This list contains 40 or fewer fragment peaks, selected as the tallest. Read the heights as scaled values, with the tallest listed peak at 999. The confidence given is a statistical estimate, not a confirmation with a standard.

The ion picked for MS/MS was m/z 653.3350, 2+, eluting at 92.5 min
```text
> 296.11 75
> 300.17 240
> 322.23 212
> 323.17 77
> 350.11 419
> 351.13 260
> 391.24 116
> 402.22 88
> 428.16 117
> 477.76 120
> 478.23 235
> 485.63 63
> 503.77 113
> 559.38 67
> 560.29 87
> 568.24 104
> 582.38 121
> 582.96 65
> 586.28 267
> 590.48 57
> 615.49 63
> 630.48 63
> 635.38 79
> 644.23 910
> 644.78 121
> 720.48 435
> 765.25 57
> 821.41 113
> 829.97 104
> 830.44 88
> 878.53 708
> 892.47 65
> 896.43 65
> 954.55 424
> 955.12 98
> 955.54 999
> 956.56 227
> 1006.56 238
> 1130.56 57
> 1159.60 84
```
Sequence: DALQGTPFDLTK (prob. 0.99)
Modifications: none | Calculated mass: 1304.6612 Da | Mass error: -4.4 ppm | Share of listed intensity explained: 45% | Bond coverage: 7 of 11 | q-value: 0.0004 | From protein: Dipeptidase (AB1Y20_004380, A0AB34IZ61) | Protein positions: 335-346 | Taxon: Prymnesium parvum | Precursor neutral mass: 1304.655 Da
Labelled peaks:
720.48	y6
821.41	y7
878.53	y8
1006.56	y9
503.77	y9++
560.29	y10++
300.17	b3
428.16	b4
586.28	b6
830.44	b8
1159.60	b11
402.22	y7-H2O++
568.24	b6-H2O
644.23	precursor-H2O++

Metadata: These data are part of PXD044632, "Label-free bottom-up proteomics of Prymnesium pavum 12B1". In terms of species, the sample is from Prymnesium parvum. Conditions of this sample: strain: 12B1; material: lyophilized cell pellet; extract: tryptic peptides (urea/SDS lysate). For digestion, trypsin was used. Instrument = Orbitrap Fusion; fragmentation = CID. Expect fragment mass errors of up to 0.5 m/z.